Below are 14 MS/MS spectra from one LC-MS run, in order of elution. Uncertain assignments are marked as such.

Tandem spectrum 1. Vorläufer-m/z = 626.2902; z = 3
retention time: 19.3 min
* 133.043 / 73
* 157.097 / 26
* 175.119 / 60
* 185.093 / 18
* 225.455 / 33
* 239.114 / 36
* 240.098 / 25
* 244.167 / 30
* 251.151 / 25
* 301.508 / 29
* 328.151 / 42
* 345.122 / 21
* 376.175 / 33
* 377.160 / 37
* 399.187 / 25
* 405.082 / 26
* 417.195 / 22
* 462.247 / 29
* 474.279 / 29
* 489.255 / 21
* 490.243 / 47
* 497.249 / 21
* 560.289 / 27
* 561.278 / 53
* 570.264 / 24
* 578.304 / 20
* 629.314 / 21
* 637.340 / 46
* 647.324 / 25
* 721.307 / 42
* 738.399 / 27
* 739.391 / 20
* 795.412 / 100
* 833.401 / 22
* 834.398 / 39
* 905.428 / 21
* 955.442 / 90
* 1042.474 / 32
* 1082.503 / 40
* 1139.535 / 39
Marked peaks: y1 at 175.119, y3 at 474.279, y4 at 637.340, y6 at 795.412, y7 at 955.442, y8 at 1042.474, y9 at 1139.535, y9^2 at 570.264, b5 at 578.304, b2-18 at 239.114, b2-17 at 240.098, b3-18 at 376.175, b3-17 at 377.160, b4-18 at 489.255, b4-17 at 490.243, b5-17 at 561.278, b6-17 at 721.307, int PS-28 at 157.097, int PS at 185.093, int HI at 251.151, int C(cam)PS at 345.122, Imm-C(cam) at 133.043
Proposed peptide: QQHIAC(cam)PSC(cam)GTYNK(cam)R
Estimated confidence: more likely than not
Measured neutral mass: 1875.849 Da

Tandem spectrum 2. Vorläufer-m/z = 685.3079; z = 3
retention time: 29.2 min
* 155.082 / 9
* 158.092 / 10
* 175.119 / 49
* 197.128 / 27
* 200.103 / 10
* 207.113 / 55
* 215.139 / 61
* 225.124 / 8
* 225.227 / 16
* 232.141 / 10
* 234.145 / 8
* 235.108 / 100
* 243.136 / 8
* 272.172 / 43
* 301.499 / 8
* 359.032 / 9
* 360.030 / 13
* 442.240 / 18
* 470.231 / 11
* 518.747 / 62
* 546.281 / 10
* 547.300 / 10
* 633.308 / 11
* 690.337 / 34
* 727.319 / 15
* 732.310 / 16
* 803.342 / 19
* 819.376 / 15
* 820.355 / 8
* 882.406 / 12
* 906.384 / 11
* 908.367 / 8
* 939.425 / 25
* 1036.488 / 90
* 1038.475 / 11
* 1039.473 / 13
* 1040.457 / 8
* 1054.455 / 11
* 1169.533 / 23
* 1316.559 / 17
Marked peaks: y1 at 175.119, y4 at 546.281, y5 at 633.308, y6 at 690.337, y7 at 819.376, y9 at 1039.473, y12^2 at 727.319, y14^2 at 820.355, y16^2 at 906.384, b2 at 243.136, y1-17 at 158.092, b2-18 at 225.124, b10-18 at 1054.455, a2 at 215.139
Proposed peptide: ELATGEH(cam)GYGYEGSSFHR
Estimated confidence: more likely than not
Measured neutral mass: 2052.902 Da

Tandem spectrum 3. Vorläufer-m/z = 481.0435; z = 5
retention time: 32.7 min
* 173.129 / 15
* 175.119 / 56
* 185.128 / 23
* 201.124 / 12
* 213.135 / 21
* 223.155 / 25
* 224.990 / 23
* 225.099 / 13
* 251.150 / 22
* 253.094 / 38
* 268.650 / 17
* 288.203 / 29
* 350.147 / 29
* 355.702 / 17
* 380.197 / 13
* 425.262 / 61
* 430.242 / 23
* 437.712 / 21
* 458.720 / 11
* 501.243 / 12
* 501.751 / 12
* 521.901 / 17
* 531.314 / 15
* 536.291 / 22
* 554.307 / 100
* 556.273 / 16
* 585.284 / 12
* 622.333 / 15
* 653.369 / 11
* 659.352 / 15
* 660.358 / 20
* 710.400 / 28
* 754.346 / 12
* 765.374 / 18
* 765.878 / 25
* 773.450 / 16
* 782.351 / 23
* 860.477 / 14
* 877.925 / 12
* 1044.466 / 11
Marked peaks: y1 at 175.119, y2 at 288.203, y3 at 425.262, y3^2 at 213.135, y4 at 554.307, y5 at 653.369, y6 at 710.400, y6^2 at 355.702, y14^2 at 765.374, y15^3 at 556.273, y16^3 at 585.284, b2 at 185.128, y4-18 at 536.291, y4-18^2 at 268.650, int IS-28 at 173.129, int IS at 201.124, int HI-28 at 223.155, int SH at 225.099, int HI at 251.150, int DH at 253.094, int PDH at 350.147, y14^2+i at 765.878
Proposed peptide: AIPDHISHGTRADGFDGVEHLR picked at isotope +1
Estimated confidence: highly likely
Explained intensity: 68%
Measured neutral mass: 2400.181 Da (M+1 peak)

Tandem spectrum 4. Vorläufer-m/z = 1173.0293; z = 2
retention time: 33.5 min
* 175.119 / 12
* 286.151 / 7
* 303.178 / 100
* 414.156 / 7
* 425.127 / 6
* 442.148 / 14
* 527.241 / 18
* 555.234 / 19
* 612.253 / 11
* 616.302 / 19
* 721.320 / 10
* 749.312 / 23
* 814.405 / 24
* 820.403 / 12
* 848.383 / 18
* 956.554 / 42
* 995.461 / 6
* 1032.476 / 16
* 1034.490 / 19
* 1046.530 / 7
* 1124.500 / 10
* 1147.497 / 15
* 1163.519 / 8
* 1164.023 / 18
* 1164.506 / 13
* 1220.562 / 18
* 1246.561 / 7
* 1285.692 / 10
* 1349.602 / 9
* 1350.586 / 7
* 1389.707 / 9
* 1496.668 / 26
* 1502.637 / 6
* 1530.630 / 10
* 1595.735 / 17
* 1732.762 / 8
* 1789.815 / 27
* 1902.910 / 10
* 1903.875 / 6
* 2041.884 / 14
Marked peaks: y1 at 175.119, y2 at 303.178, y5 at 616.302, y7 at 814.405, y9 at 1034.490, y10 at 1163.519, y11 at 1220.562, y12 at 1349.602, y13 at 1496.668, y14 at 1595.735, y15 at 1732.762, y16 at 1789.815, y17 at 1902.910, b4 at 442.148, b5 at 555.234, b6 at 612.253, b7 at 749.312, b8 at 848.383, b9 at 995.461, b10 at 1124.500, b14 at 1530.630, b19 at 2041.884, y2-17 at 286.151, a4 at 414.156, a5 at 527.241, a7 at 721.320, parent-17^2 at 1164.023
Proposed peptide: C(cam)GSHLGHVFEGEGYPTPTDQR picked at isotope +1
Estimated confidence: almost certain
Explained intensity: 76%
Protein match: peptide-methionine (R)-S-oxide reductase (msrB, A0ABY6IHJ4)
Position in protein: 100-120
Organism: Streptomyces peucetius
Measured neutral mass: 2344.044 Da (M+1 peak)

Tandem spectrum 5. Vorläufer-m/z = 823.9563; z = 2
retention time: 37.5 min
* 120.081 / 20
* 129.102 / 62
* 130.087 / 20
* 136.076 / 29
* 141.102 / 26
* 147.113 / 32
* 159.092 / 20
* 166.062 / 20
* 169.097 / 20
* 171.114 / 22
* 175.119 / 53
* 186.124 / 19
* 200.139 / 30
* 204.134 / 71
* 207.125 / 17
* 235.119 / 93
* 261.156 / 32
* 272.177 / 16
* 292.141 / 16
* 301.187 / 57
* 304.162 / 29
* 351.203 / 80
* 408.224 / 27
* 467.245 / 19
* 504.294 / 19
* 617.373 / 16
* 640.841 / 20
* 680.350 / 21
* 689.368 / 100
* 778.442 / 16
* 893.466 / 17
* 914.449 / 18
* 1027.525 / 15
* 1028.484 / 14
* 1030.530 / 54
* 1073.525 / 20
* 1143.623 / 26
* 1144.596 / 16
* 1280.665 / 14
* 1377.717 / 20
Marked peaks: y1 at 147.113, y2 at 204.134, y3 at 351.203, y6 at 778.442, y7 at 893.466, y8 at 1030.530, y9 at 1143.623, y10 at 1280.665, y10^2 at 640.841, y11 at 1377.717, y11^2 at 689.368, b2 at 171.114, b5 at 504.294, b6 at 617.373, y1-18 at 129.102, y1-17 at 130.087, y2-18 at 186.124, y11-18^2 at 680.350, int PH-28 at 207.125, int PH at 235.119, Imm-F at 120.081
Proposed peptide: IGVPHLHDEK(cam)IFGK
Estimated confidence: about even
Could also be: IGVPHLHDE(cam)KIFGK (less likely)
Same sequence; the site is what is uncertain.
Measured neutral mass: 1645.898 Da

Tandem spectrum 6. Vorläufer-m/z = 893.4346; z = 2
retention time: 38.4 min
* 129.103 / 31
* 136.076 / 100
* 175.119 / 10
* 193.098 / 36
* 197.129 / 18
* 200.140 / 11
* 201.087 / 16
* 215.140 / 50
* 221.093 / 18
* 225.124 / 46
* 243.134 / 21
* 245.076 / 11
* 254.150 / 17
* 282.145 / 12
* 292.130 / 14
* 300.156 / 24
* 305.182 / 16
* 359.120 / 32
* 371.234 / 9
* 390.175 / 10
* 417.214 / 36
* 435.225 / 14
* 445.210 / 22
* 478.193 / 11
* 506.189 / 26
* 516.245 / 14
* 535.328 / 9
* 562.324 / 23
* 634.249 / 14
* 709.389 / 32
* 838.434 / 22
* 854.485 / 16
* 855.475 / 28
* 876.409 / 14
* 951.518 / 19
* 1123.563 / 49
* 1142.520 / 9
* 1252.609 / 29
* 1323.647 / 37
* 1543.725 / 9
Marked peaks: y4 at 562.324, y5 at 709.389, y6 at 838.434, y7 at 951.518, y9 at 1123.563, y10 at 1252.609, y11 at 1323.647, y13 at 1543.725, b2 at 243.134, b3 at 300.156, y1-18 at 129.103, b2-18 at 225.124, b3-18 at 282.145, b4-18 at 445.210, b5-18 at 516.245, a2 at 215.140, int GY-28 at 193.098, int AE at 201.087, int GY at 221.093, int GYA at 292.130, Imm-Y at 136.076
Proposed peptide: ELGYAEGDIEFK(cam)ETK
Estimated confidence: about even
Could also be: ELGYAEGDIEFKE(cam)TK (less likely)
Same sequence; the site is what is uncertain.
Measured neutral mass: 1784.855 Da

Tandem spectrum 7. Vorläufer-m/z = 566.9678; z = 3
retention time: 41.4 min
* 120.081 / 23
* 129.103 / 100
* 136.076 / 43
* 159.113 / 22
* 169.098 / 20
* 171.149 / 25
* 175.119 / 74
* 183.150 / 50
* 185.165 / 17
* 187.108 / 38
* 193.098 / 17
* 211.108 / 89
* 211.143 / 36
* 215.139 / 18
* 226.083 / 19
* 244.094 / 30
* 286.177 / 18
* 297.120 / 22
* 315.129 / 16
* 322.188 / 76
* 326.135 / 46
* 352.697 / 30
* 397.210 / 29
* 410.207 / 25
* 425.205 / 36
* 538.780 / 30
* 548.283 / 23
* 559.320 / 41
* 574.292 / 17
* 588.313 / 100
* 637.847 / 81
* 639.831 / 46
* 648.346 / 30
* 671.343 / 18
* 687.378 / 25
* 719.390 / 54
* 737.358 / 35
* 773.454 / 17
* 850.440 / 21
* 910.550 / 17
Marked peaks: y1 at 175.119, y2 at 322.188, y4 at 548.283, y5^2 at 352.697, y6^2 at 410.207, y8^2 at 538.780, y9^2 at 588.313, y10^2 at 637.847, y11^2 at 687.378, b2 at 211.108, b3 at 326.135, b4 at 425.205, b2-18 at 193.098, a4 at 397.210, Imm-F at 120.081
Proposed peptide: LN(-nh3)DVVVKEDRPEFR
Estimated confidence: more likely than not
Measured neutral mass: 1697.882 Da

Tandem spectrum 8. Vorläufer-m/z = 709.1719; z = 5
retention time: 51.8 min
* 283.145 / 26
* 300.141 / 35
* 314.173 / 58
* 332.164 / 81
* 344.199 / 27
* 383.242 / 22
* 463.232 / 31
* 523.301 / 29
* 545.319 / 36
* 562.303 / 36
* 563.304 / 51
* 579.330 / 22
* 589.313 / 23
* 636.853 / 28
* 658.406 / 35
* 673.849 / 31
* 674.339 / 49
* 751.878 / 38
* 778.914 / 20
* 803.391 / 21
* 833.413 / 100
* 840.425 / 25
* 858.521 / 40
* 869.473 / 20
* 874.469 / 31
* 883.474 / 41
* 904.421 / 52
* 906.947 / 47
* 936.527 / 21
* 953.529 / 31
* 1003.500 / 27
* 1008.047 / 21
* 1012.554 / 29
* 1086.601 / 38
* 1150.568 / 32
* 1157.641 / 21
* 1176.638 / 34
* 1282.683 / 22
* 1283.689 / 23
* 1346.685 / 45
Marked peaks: y6 at 674.339, y7 at 803.391, y8 at 904.421, y9 at 1003.500, y10 at 1150.568, y12 at 1346.685, y12^2 at 673.849, b3 at 332.164, y5-64 at 523.301, y8-64 at 840.425, y15-18^2 at 833.413, int PAM at 300.141, int PVF at 344.199
Proposed peptide: SMIVPAMLGHTIAVHN(deam)GKTHVPVFVTESM(ox)VGHK
Estimated confidence: about even
Could also be: SMIVPAMLGHTIAVHNGKTHVPVFVTESM(ox)VGHK picked at isotope +1 (less likely)
Either deamidation, or the instrument picked a heavier isotope.
Measured neutral mass: 3540.823 Da

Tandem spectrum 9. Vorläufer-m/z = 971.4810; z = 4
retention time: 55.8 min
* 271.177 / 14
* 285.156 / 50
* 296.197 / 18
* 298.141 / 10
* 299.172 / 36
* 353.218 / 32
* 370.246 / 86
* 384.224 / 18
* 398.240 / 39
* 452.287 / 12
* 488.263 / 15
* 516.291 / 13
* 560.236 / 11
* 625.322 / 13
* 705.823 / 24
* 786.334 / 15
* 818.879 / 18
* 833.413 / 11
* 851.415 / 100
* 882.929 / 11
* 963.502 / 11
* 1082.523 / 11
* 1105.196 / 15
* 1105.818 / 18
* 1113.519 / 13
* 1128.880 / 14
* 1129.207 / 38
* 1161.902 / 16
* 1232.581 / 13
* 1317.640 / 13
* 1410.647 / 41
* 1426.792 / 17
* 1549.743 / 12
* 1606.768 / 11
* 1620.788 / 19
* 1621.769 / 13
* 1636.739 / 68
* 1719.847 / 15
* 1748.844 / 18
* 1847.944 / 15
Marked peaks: y4 at 488.263, y5 at 625.322, y7 at 851.415, y9 at 1113.519, y12 at 1410.647, y12^2 at 705.823, y14 at 1636.739, y14^2 at 818.879, y15^2 at 882.929, y27^2 at 1621.769, y28^3 at 1105.196, y29^3 at 1128.880, y30^3 at 1161.902, b4 at 299.172, b5 at 398.240, y7-18 at 833.413, a4 at 271.177, a5 at 370.246, int GAGV at 285.156, int EPA at 298.141, int PAEFD at 560.236, y29^3+i at 1129.207
Proposed peptide: LGAGVVAANDEFFAERENLLKPEPAEFDPEHFGHK picked at isotope +2
Estimated confidence: more likely than not
Could also be: LGAGVVAAN(deam)DEFFAERENLLKPEPAEFDPEHFGHK picked at isotope +1 (less likely); LGAGVVAANDEFFAEREN(deam)LLKPEPAEFDPEHFGHK picked at isotope +1 (less likely)
Either deamidation, or the instrument picked a heavier isotope.
Protein match: Probable allantoicase (alc, A0ABY6IEF8)
Position in protein: 46-80
Organism: Streptomyces peucetius
Measured neutral mass: 3881.895 Da (M+2 peak)

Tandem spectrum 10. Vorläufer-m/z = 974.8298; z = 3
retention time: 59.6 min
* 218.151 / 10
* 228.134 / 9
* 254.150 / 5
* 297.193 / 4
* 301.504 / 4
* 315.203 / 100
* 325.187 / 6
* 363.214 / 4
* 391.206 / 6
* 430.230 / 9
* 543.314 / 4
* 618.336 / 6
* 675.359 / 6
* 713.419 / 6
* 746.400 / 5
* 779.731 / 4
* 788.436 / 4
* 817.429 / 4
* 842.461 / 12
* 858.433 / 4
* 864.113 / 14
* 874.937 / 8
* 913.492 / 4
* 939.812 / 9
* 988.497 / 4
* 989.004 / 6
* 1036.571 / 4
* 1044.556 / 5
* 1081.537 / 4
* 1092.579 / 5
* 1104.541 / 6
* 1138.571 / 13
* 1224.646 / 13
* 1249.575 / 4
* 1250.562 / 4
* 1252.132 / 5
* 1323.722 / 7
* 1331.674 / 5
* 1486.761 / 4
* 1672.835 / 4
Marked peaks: none
Proposed peptide: unidentified
Measured neutral mass: 2921.468 Da

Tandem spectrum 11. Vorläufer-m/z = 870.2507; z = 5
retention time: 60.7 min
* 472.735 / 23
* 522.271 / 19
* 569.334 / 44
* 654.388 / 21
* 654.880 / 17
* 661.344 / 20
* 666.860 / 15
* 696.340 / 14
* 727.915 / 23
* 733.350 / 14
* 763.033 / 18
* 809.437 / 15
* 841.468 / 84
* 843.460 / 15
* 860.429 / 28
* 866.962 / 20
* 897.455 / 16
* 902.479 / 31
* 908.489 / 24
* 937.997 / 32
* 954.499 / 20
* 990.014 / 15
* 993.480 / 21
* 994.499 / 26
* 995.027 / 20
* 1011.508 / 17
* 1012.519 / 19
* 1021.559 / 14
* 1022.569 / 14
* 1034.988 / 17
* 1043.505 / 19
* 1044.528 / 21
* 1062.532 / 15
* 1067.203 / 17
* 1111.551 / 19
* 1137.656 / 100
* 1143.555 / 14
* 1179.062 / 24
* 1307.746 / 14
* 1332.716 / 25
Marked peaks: y7 at 841.468, y10 at 1137.656, y10^2 at 569.334, y12 at 1307.746, y12^2 at 654.388, y13^2 at 727.915, y14^2 at 809.437, y15^2 at 866.962, y16^2 at 902.479, y17^2 at 937.997, b6 at 661.344, b9^2 at 472.735, b10^2 at 522.271, b18^2 at 993.480, b19^3 at 696.340, b21^2 at 1143.555, b22^2 at 1179.062, y19-17^2 at 1021.559, b19-18^2 at 1034.988
Proposed peptide: LATHHTPDAVFTNSDHLQTQAALAADYFGLPAKPWQAALR picked at isotope +3
Estimated confidence: highly likely
Explained intensity: 58%
Measured neutral mass: 4346.217 Da (M+3 peak)

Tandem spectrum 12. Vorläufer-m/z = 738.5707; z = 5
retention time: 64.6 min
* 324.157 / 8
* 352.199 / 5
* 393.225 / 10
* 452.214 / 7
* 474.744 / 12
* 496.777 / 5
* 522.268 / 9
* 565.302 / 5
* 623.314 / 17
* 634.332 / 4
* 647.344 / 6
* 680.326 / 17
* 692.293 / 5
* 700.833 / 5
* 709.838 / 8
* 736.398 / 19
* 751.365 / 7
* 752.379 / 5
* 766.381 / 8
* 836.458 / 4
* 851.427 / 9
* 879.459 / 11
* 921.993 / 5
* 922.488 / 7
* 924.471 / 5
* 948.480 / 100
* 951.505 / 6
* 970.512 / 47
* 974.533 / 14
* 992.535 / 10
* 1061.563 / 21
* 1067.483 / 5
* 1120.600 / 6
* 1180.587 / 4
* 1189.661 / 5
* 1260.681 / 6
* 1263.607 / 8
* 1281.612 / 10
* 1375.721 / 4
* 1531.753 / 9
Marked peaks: y3 at 393.225, y4 at 522.268, y5 at 623.314, y6 at 736.398, y7 at 851.427, y8 at 948.480, y8^2 at 474.744, y9 at 1061.563, y10 at 1189.661, y12 at 1375.721, y16^2 at 921.993, y17^2 at 970.512, y17^3 at 647.344, int PPE at 324.157, int LTH at 352.199, int PPEQ at 452.214, int PPEQL at 565.302, int PPEQLD at 680.326, y16^2+i at 922.488
Proposed peptide: GC(cam)GPEGDHVFLDLTHLPPEQLDAKLPDITEFAR picked at isotope +1
Estimated confidence: highly likely
Explained intensity: 68%
Measured neutral mass: 3687.817 Da (M+1 peak)

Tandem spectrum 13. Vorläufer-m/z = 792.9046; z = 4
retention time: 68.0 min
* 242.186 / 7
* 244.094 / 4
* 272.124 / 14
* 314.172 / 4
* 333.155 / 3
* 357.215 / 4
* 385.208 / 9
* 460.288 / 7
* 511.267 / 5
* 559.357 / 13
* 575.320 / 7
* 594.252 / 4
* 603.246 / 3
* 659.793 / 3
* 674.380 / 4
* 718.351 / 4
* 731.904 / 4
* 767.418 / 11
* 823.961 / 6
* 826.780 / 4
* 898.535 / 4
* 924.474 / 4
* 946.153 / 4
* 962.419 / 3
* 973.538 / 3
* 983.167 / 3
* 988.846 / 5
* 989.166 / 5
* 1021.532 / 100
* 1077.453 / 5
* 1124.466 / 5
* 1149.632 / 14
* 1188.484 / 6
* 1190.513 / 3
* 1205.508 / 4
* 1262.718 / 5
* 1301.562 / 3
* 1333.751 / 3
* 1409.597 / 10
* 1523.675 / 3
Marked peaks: none
Proposed peptide: unidentified
Measured neutral mass: 3167.589 Da

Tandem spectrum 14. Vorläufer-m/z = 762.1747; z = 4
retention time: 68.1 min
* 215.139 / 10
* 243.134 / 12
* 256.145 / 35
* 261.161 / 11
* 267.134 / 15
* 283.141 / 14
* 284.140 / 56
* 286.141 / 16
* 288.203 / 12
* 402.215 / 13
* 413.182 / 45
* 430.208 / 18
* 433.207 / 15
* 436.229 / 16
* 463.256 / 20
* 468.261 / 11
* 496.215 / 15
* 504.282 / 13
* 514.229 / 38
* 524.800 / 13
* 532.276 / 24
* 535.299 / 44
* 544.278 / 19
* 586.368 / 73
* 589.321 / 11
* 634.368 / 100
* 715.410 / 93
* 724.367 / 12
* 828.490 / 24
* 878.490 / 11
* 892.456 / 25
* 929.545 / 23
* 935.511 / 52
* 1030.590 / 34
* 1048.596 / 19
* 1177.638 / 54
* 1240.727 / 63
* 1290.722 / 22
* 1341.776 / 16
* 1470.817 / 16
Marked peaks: y2 at 288.203, y5 at 586.368, y6 at 715.410, y7 at 828.490, y8 at 929.545, y9 at 1030.590, y11 at 1240.727, y12 at 1341.776, y13 at 1470.817, b5 at 436.229, b6 at 535.299, b7 at 634.368, b9 at 878.490, b10 at 935.511, b10^2 at 468.261, b11 at 1048.596, b11^2 at 524.800, b12 at 1177.638, b12^2 at 589.321, b13 at 1290.722, int IT at 215.139, int LE at 243.134, int PW-28 at 256.145, int PW at 284.140, int PWE at 413.182, int PWET at 514.229, int PFGLE at 544.278, int PWETPI at 724.367
Proposed peptide: AGAVHVVPFGLEIPWETPITTIEGQILR picked at isotope +2
Estimated confidence: about even
Could also be: AGAVHVVPFGLEIPWETPITTIEGQLLR picked at isotope +2 (about even)
Mass alone cannot separate the I and L versions.
Measured neutral mass: 3044.670 Da (M+2 peak)

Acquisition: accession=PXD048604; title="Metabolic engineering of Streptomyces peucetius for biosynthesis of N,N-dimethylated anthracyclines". Species sampled: Streptomyces peucetius subsp. caesius. The proteins were cleaved with trypsin. Recorded with HCD fragmentation (instrument: Q Exactive HF).